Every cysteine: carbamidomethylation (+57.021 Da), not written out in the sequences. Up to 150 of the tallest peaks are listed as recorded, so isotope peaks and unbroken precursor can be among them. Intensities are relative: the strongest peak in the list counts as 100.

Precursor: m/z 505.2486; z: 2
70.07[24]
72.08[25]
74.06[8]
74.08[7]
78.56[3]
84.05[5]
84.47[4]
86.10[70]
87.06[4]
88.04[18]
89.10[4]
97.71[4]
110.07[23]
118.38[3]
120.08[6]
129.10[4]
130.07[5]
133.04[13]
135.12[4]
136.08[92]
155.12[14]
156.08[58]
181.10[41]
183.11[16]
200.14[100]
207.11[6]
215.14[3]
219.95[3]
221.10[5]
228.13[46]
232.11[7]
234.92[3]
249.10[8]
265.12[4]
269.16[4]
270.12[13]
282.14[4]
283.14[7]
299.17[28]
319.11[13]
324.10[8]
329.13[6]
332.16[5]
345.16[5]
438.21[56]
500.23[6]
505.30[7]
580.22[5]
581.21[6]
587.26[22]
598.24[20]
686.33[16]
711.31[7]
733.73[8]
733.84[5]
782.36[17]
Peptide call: NLALCPANH, probability 99%
PTMs: only the fixed ones
Molecular formula: C42H68N14O13S
Monoisotopic mass: 1008.4811 Da
Precursor mass error: +1.5 ppm
Backbone bonds with an ion: 6 of 8
Neutral mass: 1008.483 Da
Stretches of unproven order: N1-L2, P6-A7
Matched peaks: 156.08 y1, 270.12 y2, 438.21 y4, 598.24 y5, 782.36 y7, 228.13 b2, 299.17 b3, 581.21 y5-NH3, 282.14 b3-NH3, 87.06 a1, 200.14 a2, 283.14 internal PAN, 329.13 internal CPA, 345.16 internal ALC, 70.07 Imm-P, 86.10 Imm-L/I, 110.07 Imm-H, 133.04 Imm-C(cam)

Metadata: Organism: Homo sapiens. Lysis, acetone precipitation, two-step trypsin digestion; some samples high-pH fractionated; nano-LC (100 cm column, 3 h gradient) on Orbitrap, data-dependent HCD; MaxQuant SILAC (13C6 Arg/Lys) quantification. The sample: strain: HCA2-hTert; material: primary fibroblasts; genotype: ATG7 knockout; treatment: heavy SILAC labeling (13C6 Arg, 13C6 Lys); time: 6 days of labeling; medium: SILAC MEM with 15% dialyzed FBS; setting: confluent quiescent culture. Fragmented using HCD.